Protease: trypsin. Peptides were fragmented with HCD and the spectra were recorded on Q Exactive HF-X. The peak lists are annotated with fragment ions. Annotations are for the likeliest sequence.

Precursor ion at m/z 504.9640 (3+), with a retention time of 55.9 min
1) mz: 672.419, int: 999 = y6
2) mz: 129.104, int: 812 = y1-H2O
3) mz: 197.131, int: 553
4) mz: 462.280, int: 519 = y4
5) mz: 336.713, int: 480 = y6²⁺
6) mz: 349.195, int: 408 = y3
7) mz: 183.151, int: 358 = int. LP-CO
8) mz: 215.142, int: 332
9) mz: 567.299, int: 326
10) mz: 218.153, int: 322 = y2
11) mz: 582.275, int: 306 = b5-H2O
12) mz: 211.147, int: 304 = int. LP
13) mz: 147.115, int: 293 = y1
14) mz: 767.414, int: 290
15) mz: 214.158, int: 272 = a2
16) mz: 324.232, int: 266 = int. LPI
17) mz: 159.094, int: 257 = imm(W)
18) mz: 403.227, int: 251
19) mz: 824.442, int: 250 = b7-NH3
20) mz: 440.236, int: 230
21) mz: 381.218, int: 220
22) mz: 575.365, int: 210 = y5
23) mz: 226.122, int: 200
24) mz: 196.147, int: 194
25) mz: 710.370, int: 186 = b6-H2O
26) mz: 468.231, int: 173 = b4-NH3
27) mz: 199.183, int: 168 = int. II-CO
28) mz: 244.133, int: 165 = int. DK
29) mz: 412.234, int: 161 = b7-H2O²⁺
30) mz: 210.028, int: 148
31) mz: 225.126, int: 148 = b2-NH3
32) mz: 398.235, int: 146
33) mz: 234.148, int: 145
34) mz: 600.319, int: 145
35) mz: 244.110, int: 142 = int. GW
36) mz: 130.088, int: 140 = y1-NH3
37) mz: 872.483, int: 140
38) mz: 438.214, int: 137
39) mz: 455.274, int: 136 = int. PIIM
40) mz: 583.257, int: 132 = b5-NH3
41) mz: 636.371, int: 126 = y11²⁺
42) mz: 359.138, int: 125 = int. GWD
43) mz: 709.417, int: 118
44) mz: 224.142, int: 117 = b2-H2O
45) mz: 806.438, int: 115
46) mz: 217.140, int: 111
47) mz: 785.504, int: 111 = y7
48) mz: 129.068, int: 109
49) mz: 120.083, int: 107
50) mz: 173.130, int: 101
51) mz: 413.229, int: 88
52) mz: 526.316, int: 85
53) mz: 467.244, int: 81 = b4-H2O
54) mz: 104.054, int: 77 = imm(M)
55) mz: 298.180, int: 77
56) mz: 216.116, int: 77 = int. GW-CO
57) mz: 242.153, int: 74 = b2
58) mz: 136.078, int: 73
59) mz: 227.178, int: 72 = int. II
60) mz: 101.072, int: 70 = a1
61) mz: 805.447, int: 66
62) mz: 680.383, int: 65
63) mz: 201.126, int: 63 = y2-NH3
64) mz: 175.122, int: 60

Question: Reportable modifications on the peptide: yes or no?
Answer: Negative.

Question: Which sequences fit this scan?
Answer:
#1 QLGWDKLPIIMAK - high, 99%
Apparently also in the isolation window: EISLWFSK, charge 2, m/z 505.28; its peaks: y2 234.148, y3 381.218, y4 567.299, y5 680.383, y6 767.414